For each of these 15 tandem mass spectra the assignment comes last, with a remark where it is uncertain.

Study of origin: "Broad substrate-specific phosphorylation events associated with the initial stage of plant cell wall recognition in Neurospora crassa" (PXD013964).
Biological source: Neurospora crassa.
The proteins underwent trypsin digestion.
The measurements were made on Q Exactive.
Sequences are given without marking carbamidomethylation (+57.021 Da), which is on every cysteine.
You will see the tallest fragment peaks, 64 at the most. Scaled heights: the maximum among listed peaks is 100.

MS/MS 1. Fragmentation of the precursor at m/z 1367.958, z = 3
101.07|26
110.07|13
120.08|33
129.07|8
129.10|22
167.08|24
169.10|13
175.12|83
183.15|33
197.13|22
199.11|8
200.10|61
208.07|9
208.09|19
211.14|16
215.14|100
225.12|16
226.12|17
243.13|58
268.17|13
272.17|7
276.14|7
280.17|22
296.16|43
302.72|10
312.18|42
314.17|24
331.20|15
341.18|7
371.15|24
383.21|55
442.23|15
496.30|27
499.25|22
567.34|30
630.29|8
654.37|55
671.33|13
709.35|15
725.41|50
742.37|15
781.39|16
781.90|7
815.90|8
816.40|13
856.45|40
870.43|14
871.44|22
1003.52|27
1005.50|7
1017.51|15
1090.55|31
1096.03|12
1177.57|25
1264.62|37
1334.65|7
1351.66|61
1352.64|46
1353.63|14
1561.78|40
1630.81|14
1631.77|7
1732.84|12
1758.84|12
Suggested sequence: EIAQPTGDKTAAQFSVS(ph)PSTFQS(ph)PISSSSFMASALAHR as its M+2 isotope (confidence 30%) / EIAQPT(ph)GDKTAAQFSVSPSTFQS(ph)PISSSSFMASALAHR as its M+2 isotope (confidence 25%) / EIAQPTGDKT(ph)AAQFSVSPSTFQS(ph)PISSSSFMASALAHR as its M+2 isotope (confidence 25%) / EIAQPTGDKTAAQFS(ph)VSPSTFQS(ph)PISSSSFMASALAHR as its M+2 isotope (confidence 15%)
Observed mass: 4100.852 Da (M+2 peak)
Fragment assignments (top candidate): [(101.07, "Imm-Q"), (110.07, "Imm-H"), (120.08, "Imm-F"), (175.12, "y(1)"), (183.15, "internal PI-CO"), (199.11, "internal PT"), (200.10, "internal AQ"), (211.14, "internal PI"), (215.14, "a(2)"), (225.12, "b(2)-H2O"), (226.12, "internal QP"), (243.13, "b(2)"), (276.14, "internal QF"), (296.16, "b(3)-H2O"), (312.18, "y(2)"), (314.17, "b(3)"), (371.15, "internal PTGD"), (383.21, "y(3)"), (442.23, "b(4)"), (496.30, "y(4)"), (499.25, "internal PTGDK"), (567.34, "y(5)"), (654.37, "y(6)"), (725.41, "y(7)"), (781.39, "y(15)²⁺"), (815.90, "y(16)-H3PO4²⁺"), (816.40, "y(16)-H3PO4²⁺ M+1"), (856.45, "y(8)"), (1003.52, "y(9)"), (1090.55, "y(10)"), (1096.03, "y(21)-H3PO4²⁺"), (1177.57, "y(11)"), (1264.62, "y(12)"), (1334.65, "p-H3PO4³⁺"), (1351.66, "y(13)"), (1561.78, "y(15)"), (1630.81, "y(16)-H3PO4"), (1758.84, "y(17)-H3PO4")]

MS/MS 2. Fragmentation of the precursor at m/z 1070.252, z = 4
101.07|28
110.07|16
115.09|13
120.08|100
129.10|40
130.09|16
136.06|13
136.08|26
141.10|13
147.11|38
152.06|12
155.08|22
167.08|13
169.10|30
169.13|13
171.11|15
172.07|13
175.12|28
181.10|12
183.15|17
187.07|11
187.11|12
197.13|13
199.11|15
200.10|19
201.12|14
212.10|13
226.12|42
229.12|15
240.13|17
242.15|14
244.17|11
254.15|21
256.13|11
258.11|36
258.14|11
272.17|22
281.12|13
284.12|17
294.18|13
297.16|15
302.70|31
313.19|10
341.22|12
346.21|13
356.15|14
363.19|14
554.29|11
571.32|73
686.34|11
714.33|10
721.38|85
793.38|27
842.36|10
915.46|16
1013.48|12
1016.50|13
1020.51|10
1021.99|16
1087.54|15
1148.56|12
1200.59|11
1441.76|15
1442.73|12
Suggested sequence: unknown
Observed mass: 4276.979 Da

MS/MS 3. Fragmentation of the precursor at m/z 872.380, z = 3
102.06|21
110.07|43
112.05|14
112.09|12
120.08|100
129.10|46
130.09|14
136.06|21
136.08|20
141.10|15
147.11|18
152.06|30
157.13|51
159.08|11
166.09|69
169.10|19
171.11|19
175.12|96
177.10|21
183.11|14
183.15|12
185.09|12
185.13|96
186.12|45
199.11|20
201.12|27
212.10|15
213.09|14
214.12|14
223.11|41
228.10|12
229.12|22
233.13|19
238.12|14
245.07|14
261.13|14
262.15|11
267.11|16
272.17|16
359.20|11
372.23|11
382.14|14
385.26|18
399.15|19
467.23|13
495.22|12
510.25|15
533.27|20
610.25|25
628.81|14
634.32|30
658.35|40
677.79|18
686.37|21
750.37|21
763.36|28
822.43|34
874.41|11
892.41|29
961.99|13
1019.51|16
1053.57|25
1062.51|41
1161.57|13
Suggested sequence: IDEHDIARS(ph)PGT(ph)VGLEETGSVDR as its M+2 isotope (confidence 99%)
Mods: phosphorylation on S9 and phosphorylation on T12
Elemental formula: C101H167N31O46P2
Cleavages seen: 10 of 22
Observed mass: 2614.118 Da (M+2 peak)
Fragment assignments: [(102.06, "Imm-E"), (110.07, "Imm-H"), (112.09, "Imm-R-NH3"), (175.12, "y(1)"), (201.12, "a(2)"), (229.12, "b(2)"), (382.14, "internal DEH"), (467.23, "b(8)-NH3²⁺"), (495.22, "b(4)"), (510.25, "b(9)-H3PO4²⁺"), (533.27, "y(5)"), (610.25, "b(5)"), (634.32, "y(6)"), (677.79, "b(12)-H3PO4²⁺"), (763.36, "y(7)"), (874.41, "y(8)-H2O"), (892.41, "y(8)"), (1019.51, "b(9)-H3PO4"), (1062.51, "y(10)"), (1161.57, "y(11)")]

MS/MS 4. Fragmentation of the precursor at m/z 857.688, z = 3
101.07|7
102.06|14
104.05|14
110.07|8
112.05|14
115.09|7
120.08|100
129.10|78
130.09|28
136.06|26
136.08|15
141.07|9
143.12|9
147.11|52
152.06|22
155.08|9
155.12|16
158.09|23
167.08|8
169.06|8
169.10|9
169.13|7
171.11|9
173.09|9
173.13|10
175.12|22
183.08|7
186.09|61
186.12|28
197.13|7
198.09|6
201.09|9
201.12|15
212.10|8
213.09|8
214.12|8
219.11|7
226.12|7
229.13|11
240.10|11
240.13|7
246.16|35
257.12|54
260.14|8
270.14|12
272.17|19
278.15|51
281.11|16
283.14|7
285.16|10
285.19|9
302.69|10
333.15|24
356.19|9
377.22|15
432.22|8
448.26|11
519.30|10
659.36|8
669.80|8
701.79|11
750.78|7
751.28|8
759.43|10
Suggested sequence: NAAVNAFVGKPPSTS(ph)DGM(ox)S(ph)MADAR as its M+1 isotope (confidence 35%) / NAAVNAFVGKPPS(ph)TSDGM(ox)S(ph)MADAR as its M+1 isotope (confidence 10%) / NAAVNAFVGKPPS(ph)TS(ph)DGM(ox)SMADAR as its M+1 isotope (confidence 10%) / NAAVNAFVGKPPST(ph)SDGM(ox)S(ph)MADAR as its M+1 isotope (confidence 10%) / none of these (confidence 35%)
Observed mass: 2570.042 Da (M+1 peak)
Fragment assignments (top candidate): [(104.05, "Imm-M"), (120.08, "Imm-F"), (158.09, "a(2)"), (169.06, "b(2)-NH3"), (175.12, "y(1)"), (186.09, "b(2)"), (229.13, "a(3)"), (240.10, "b(3)-NH3"), (246.16, "y(2)"), (257.12, "b(3)"), (285.16, "internal AVN"), (285.19, "internal VGK"), (333.15, "internal NAF"), (356.19, "b(4)"), (432.22, "y(4)"), (750.78, "y(14)-H3PO4²⁺"), (751.28, "y(14)-H3PO4²⁺ M+1")]

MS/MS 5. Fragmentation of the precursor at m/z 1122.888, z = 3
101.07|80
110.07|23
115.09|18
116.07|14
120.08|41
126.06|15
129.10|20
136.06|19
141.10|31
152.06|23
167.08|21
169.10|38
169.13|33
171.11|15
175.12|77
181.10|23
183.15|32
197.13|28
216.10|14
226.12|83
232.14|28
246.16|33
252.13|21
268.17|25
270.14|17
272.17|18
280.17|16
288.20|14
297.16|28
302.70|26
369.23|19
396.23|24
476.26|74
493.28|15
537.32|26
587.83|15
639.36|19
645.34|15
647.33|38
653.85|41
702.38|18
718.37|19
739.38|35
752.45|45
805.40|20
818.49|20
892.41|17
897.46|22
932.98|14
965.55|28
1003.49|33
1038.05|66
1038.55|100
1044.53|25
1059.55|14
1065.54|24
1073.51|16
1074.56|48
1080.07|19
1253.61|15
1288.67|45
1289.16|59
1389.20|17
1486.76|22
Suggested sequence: APQPVAQPSAYT(ph)PIAGPSYNYFAQAPVRPAR as its M+1 isotope (confidence 65%) / APQPVAQPS(ph)AYTPIAGPSYNYFAQAPVRPAR as its M+1 isotope (confidence 25%)
Observed mass: 3365.642 Da (M+1 peak)
Fragment assignments (top candidate): [(101.07, "Imm-Q"), (120.08, "Imm-F"), (141.10, "a(2)"), (169.10, "b(2)"), (175.12, "y(1)"), (226.12, "internal AGP"), (246.16, "y(2)"), (268.17, "internal PVA"), (297.16, "b(3)"), (396.23, "internal QPVA"), (493.28, "b(5)"), (897.46, "y(16)²⁺"), (932.98, "y(17)²⁺"), (1038.05, "y(19)²⁺"), (1038.55, "y(19)²⁺ M+1")]

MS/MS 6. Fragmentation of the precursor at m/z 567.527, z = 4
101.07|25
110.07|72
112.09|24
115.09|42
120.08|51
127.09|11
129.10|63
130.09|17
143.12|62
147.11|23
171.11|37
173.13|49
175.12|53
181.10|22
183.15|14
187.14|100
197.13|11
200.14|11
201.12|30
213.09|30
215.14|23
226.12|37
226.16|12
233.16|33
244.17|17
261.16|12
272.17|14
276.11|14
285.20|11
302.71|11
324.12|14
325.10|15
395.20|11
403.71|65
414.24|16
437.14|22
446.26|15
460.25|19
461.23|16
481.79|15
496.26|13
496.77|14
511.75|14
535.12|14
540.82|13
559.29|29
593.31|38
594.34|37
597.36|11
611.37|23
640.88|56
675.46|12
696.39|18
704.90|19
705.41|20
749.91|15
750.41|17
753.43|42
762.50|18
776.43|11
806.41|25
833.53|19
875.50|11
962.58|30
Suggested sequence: DDHS(ph)PQPQSLAIREPPKGGR as its M+2 isotope (confidence 90%)
Mods: phosphorylation on S4
Elemental formula: C92H150N31O34P
Cleavages seen: 8 of 19
Observed mass: 2266.079 Da (M+2 peak)
Fragment assignments: [(101.07, "Imm-Q"), (110.07, "Imm-H"), (112.09, "Imm-R-NH3"), (175.12, "y(1)"), (437.14, "b(4)-H3PO4"), (535.12, "b(4)"), (540.82, "y(10)²⁺"), (594.34, "y(6)-NH3"), (597.36, "y(11)²⁺"), (611.37, "y(6)"), (640.88, "y(12)²⁺"), (696.39, "y(13)-NH3²⁺"), (704.90, "y(13)²⁺"), (705.41, "y(13)²⁺ M+1"), (753.43, "y(14)²⁺")]

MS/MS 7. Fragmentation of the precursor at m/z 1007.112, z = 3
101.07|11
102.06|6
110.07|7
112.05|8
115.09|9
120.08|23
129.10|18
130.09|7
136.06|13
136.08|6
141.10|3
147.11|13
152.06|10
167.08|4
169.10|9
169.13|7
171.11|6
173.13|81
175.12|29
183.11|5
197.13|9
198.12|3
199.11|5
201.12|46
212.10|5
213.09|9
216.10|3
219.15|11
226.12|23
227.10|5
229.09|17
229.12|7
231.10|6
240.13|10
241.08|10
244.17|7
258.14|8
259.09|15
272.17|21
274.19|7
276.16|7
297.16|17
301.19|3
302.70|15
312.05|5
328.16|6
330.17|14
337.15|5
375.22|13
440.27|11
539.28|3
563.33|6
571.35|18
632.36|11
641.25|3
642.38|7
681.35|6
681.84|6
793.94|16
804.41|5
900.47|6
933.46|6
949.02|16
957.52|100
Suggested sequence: no confident match
Observed mass: 3018.314 Da

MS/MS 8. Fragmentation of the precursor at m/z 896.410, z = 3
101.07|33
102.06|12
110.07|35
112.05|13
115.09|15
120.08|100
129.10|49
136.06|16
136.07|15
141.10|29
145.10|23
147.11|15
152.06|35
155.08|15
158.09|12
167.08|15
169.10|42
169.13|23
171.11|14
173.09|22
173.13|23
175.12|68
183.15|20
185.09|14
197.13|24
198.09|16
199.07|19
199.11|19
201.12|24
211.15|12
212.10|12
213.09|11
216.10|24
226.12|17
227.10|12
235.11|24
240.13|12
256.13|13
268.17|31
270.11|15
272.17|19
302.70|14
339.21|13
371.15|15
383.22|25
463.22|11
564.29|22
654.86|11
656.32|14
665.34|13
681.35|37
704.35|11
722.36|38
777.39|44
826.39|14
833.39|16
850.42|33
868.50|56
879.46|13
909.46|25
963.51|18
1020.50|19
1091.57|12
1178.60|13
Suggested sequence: DTATATLASMAPPMHIS(ph)PGVSADAHR as its M+2 isotope (confidence 50%) / none of these (confidence 50%)
Observed mass: 2686.208 Da (M+2 peak)
Fragment assignments: [(110.07, "Imm-H"), (158.09, "y(1)-NH3"), (175.12, "y(1)"), (199.07, "b(2)-H2O"), (270.11, "b(3)-H2O"), (371.15, "b(4)-H2O"), (383.22, "y(3)"), (463.22, "internal PPMH"), (656.32, "y(6)"), (777.39, "y(15)-H3PO4²⁺"), (826.39, "y(15)²⁺"), (909.46, "y(9)"), (1091.57, "y(11)-H3PO4")]

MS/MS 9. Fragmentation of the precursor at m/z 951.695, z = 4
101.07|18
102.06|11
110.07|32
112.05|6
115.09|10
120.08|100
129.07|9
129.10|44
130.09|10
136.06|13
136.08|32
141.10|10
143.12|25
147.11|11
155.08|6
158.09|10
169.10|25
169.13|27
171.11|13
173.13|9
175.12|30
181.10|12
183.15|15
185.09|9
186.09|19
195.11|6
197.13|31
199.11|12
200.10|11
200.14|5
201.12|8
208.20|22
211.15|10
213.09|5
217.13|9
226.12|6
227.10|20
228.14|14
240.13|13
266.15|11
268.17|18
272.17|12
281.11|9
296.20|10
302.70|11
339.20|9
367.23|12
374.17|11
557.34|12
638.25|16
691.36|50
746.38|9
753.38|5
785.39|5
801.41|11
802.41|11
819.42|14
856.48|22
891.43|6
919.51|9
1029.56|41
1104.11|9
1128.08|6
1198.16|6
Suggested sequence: FGFGGISFPTYM(ox)EPPAAQQQTS(ph)PTHPIQPPGHQR as its M+1 isotope (confidence 30%) / FGFGGISFPTY(ph)M(ox)EPPAAQQQTSPTHPIQPPGHQR as its M+1 isotope (confidence 10%) / FGFGGISFPTYM(ox)EPPAAQQQT(ph)SPTHPIQPPGHQR as its M+1 isotope (confidence 10%) / FGFGGIS(ph)FPTYM(ox)EPPAAQQQTSPTHPIQPPGHQR as its M+1 isotope (confidence 5%) / none of these (confidence 45%)
Observed mass: 3802.751 Da (M+1 peak)
Fragment assignments (top candidate): [(101.07, "Imm-Q"), (102.06, "Imm-E"), (110.07, "Imm-H"), (120.08, "Imm-F"), (136.08, "Imm-Y"), (158.09, "y(1)-NH3"), (175.12, "y(1)"), (228.14, "internal GGI"), (240.13, "internal PAA"), (266.15, "internal PPA"), (339.20, "internal PIQ"), (638.25, "internal PTYM(ox)E"), (691.36, "y(6)"), (802.41, "y(7)-NH3"), (819.42, "y(7)"), (1029.56, "y(9)"), (1128.08, "y(21)-H3PO4²⁺")]

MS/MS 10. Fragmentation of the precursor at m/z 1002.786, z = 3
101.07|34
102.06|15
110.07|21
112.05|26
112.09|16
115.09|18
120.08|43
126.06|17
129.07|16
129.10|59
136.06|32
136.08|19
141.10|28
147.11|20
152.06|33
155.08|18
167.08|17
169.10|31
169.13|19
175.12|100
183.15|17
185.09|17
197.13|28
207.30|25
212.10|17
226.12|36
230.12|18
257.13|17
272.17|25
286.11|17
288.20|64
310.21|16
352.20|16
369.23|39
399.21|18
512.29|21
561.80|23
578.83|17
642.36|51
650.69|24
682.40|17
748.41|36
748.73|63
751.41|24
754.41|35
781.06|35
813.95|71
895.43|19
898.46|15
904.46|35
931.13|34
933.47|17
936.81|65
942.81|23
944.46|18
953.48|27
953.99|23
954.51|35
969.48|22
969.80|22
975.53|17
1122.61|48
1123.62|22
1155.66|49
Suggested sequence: DTSFDGPAS(ph)PRS(ph)PMSRPPPLPPTSPPR as its M+2 isotope (confidence 25%) / DTS(ph)FDGPASPRS(ph)PMSRPPPLPPTSPPR as its M+2 isotope (confidence 20%) / DT(ph)SFDGPASPRS(ph)PMSRPPPLPPTSPPR as its M+2 isotope (confidence 10%) / none of these (confidence 45%)
Observed mass: 3005.336 Da (M+2 peak)
Fragment assignments (top candidate): [(112.09, "Imm-R-NH3"), (120.08, "Imm-F"), (175.12, "y(1)"), (226.12, "internal GPA"), (272.17, "y(2)"), (286.11, "b(3)-H2O"), (352.20, "y(3)-NH3"), (369.23, "y(3)"), (751.41, "y(7)"), (813.95, "y(15)²⁺"), (1155.66, "y(11)")]

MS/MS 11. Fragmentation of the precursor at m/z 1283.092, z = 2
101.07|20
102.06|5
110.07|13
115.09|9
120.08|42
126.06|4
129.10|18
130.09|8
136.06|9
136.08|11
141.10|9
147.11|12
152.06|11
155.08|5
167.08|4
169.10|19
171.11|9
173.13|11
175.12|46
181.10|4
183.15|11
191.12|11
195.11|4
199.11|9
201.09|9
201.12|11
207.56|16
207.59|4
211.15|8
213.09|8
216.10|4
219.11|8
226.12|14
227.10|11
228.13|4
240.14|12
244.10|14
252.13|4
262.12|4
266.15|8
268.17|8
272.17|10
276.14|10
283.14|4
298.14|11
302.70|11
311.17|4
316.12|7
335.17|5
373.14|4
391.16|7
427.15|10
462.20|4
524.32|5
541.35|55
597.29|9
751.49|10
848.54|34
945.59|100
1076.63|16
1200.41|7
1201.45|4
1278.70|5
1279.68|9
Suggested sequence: AFQDEALS(ph)DDLSDMPPPLPGLVR as its M+2 isotope (confidence 80%) / AFQDEALSDDLS(ph)DMPPPLPGLVR as its M+2 isotope (confidence 10%)
Observed mass: 2564.169 Da (M+2 peak)
Fragment assignments (top candidate): [(101.07, "Imm-Q"), (102.06, "Imm-E"), (120.08, "Imm-F"), (155.08, "internal PG"), (171.11, "internal GL"), (173.13, "internal LS-CO"), (175.12, "y(1)"), (183.15, "internal PL-CO"), (191.12, "a(2)"), (195.11, "internal PP"), (201.09, "internal EA"), (201.12, "internal LS"), (211.15, "internal PL"), (216.10, "internal QD-CO"), (219.11, "b(2)"), (244.10, "internal QD"), (268.17, "internal LPG"), (276.14, "internal FQ"), (316.12, "internal DEA"), (373.14, "internal QDE"), (391.16, "internal FQD"), (462.20, "b(4)"), (524.32, "y(5)-NH3"), (541.35, "y(5)"), (751.49, "y(7)"), (848.54, "y(8)"), (945.59, "y(9)"), (1076.63, "y(10)"), (1278.70, "y(12)")]

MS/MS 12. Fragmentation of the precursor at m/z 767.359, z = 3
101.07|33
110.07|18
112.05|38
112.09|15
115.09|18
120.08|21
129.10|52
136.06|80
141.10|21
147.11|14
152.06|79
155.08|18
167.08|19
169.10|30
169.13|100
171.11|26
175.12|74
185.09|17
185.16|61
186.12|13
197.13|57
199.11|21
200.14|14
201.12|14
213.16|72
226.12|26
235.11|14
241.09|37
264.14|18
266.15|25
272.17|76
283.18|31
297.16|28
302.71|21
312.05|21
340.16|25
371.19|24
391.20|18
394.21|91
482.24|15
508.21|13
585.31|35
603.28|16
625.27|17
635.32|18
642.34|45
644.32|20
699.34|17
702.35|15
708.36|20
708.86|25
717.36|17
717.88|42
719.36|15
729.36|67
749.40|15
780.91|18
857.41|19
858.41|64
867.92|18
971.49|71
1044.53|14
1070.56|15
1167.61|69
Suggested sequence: NGSVSNT(ph)PPAQPVLESGPQNAR (confidence 55%) / NGS(ph)VSNTPPAQPVLESGPQNAR (confidence 25%) / NGSVS(ph)NTPPAQPVLESGPQNAR (confidence 10%)
Observed mass: 2299.055 Da
Fragment assignments (top candidate): [(101.07, "Imm-Q"), (112.09, "Imm-R-NH3"), (175.12, "y(1)"), (241.09, "b(3)-H2O"), (266.15, "internal PPA"), (297.16, "internal PAQ"), (340.16, "b(4)-H2O"), (394.21, "internal PPAQ"), (585.31, "y(5)"), (729.36, "y(7)"), (780.91, "y(15)²⁺"), (858.41, "y(8)"), (971.49, "y(9)"), (1044.53, "y(21)-H3PO4²⁺"), (1070.56, "y(10)"), (1167.61, "y(11)")]

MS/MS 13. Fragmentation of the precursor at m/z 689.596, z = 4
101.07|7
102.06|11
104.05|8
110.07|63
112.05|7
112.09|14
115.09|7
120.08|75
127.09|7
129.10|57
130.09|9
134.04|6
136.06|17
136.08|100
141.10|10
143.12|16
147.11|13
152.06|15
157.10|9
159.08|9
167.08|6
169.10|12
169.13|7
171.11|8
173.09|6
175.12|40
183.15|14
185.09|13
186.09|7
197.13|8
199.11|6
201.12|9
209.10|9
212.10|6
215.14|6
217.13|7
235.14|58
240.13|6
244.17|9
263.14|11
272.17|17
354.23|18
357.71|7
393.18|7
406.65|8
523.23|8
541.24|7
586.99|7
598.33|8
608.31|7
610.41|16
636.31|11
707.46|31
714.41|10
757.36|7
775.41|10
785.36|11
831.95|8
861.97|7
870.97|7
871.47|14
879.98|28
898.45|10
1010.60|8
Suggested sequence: YVS(ph)GTSHALPPTNTHTTTTPPKLPR as its M+1 isotope (confidence 45%) / YVSGTS(ph)HALPPTNTHTTTTPPKLPR as its M+1 isotope (confidence 30%) / YVSGT(ph)SHALPPTNTHTTTTPPKLPR as its M+1 isotope (confidence 15%)
Observed mass: 2754.355 Da (M+1 peak)
Fragment assignments (top candidate): [(110.07, "Imm-H"), (112.09, "Imm-R-NH3"), (136.08, "Imm-Y"), (159.08, "internal GT"), (171.11, "internal PT-CO"), (175.12, "y(1)"), (199.11, "internal PT"), (209.10, "internal HA"), (235.14, "a(2)"), (263.14, "b(2)"), (272.17, "y(2)"), (354.23, "y(6)²⁺"), (393.18, "b(8)-H3PO4²⁺"), (406.65, "b(7)²⁺"), (586.99, "y(16)³⁺"), (610.41, "y(5)"), (707.46, "y(6)"), (785.36, "b(8)-H3PO4"), (870.97, "y(16)-H2O²⁺"), (871.47, "y(16)-NH3²⁺"), (879.98, "y(16)²⁺"), (898.45, "b(9)-H3PO4"), (1010.60, "y(9)")]

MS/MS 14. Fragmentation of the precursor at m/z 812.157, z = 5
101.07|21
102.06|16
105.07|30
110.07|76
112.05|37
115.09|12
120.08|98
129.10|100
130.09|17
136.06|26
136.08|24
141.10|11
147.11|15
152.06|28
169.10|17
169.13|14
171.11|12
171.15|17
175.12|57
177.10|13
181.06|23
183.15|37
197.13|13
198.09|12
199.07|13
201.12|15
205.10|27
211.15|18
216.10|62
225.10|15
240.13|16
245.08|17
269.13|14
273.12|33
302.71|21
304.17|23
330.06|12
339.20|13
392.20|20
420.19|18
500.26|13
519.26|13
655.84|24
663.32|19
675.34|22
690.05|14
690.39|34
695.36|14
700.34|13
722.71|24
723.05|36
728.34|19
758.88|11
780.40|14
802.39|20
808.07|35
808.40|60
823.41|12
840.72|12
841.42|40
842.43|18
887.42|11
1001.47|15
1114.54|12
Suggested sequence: SQGFVVDEDDDNNTPGNATHSQLHS(ph)PVINSHYSHTR as its M+1 isotope (confidence 70%) / SQGFVVDEDDDNNT(ph)PGNATHSQLHSPVINSHYSHTR as its M+1 isotope (confidence 15%) / none of these (confidence 15%)
Observed mass: 4055.749 Da (M+1 peak)
Fragment assignments (top candidate): [(101.07, "Imm-Q"), (102.06, "Imm-E"), (110.07, "Imm-H"), (120.08, "Imm-F"), (136.08, "Imm-Y"), (175.12, "y(1)"), (198.09, "b(2)-H2O"), (199.07, "b(2)-NH3"), (216.10, "b(2)"), (269.13, "internal PGN"), (273.12, "b(3)"), (304.17, "internal GFV"), (392.20, "a(4)"), (420.19, "b(4)"), (500.26, "y(4)"), (519.26, "b(5)"), (655.84, "y(11)²⁺"), (663.32, "y(5)"), (758.88, "y(13)-H3PO4²⁺"), (840.72, "y(22)³⁺"), (887.42, "y(7)"), (1001.47, "y(8)"), (1114.54, "y(9)")]

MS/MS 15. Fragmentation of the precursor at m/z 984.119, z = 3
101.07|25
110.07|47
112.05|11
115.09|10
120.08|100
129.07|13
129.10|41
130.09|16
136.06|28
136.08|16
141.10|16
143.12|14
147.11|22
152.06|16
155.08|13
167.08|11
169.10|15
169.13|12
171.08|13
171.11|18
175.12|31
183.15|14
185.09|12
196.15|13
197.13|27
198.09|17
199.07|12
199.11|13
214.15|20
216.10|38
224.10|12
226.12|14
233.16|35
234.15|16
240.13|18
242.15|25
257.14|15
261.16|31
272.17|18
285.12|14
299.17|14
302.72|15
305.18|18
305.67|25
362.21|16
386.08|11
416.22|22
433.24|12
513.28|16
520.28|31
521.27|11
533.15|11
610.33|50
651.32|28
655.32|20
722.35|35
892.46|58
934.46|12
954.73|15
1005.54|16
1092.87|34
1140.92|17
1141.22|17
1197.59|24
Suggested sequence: LFTSGSFSSSQSQSQS(ph)AFIGLAMSQASK as its M+1 isotope (confidence 25%) / LFTSGS(ph)FSSSQSQSQSAFIGLAMSQASK as its M+1 isotope (confidence 15%) / LFTS(ph)GSFSSSQSQSQSAFIGLAMSQASK as its M+1 isotope (confidence 15%) / LFTSGSFS(ph)SSQSQSQSAFIGLAMSQASK as its M+1 isotope (confidence 10%) / none of these (confidence 35%)
Observed mass: 2949.335 Da (M+1 peak)
Fragment assignments (top candidate): [(101.07, "Imm-Q"), (120.08, "Imm-F"), (129.10, "y(1)-H2O"), (130.09, "y(1)-NH3"), (147.11, "y(1)"), (233.16, "a(2)"), (234.15, "y(2)"), (242.15, "internal GLA"), (261.16, "b(2)"), (305.18, "y(3)"), (362.21, "b(3)"), (433.24, "y(4)"), (520.28, "y(5)"), (651.32, "y(6)"), (722.35, "y(7)"), (892.46, "y(9)"), (1005.54, "y(10)")]